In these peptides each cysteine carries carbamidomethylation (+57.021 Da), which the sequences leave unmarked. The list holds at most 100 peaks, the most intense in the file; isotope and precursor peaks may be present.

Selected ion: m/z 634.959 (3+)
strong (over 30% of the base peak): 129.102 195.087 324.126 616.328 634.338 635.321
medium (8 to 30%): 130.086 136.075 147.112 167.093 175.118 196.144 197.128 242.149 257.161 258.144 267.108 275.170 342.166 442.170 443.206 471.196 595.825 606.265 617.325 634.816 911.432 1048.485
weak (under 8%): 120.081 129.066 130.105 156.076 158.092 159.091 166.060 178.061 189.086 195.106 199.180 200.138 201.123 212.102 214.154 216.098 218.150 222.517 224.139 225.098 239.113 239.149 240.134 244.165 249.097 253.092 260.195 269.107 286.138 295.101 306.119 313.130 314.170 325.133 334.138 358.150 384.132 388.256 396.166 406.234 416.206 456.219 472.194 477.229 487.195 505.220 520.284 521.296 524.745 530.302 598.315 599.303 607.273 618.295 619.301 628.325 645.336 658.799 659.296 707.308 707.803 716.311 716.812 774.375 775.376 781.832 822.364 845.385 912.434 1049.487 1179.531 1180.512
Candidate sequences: {"QLVMN(deam)HMHHEDQQVR": "99%"}
Mods: deamidation on N5; Chemical formula: C78H123N27O25S2; Theoretical neutral mass: 1901.8625 Da; Explained intensity: 15%; Bonds covered: 11 of 14; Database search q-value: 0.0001; From protein: V-type proton ATPase subunit H (Atp6v1h, Q8BVE3); Residues: 435-449; Neutral mass: 1901.855 Da
Explained peaks: 158.09 -> y1-NH3; 175.12 -> y1; 214.15 -> a2; 224.14 -> b2-H2O; 242.15 -> b2; 257.16 -> y2-NH3; 456.22 -> y7++; 524.75 -> y8++; 530.30 -> y4; 645.34 -> y5; 658.80 -> y10++; 659.30 -> y10++ iso1; 707.31 -> b6-NH3; 716.31 -> y11++; 716.81 -> y11++ iso1; 774.38 -> y6; 775.38 -> y6 iso1; 781.83 -> y12++; 822.36 -> y13-H2O++; 911.43 -> y7; 912.43 -> y7 iso1; 1048.49 -> y8; 1049.49 -> y8 iso1; 1179.53 -> y9

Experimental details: Species: Mus musculus. Conditions of this sample: material: male germ cells; fraction: fraction 1. Digestion was done with trypsin. Acquired on Q Exactive HF with HCD.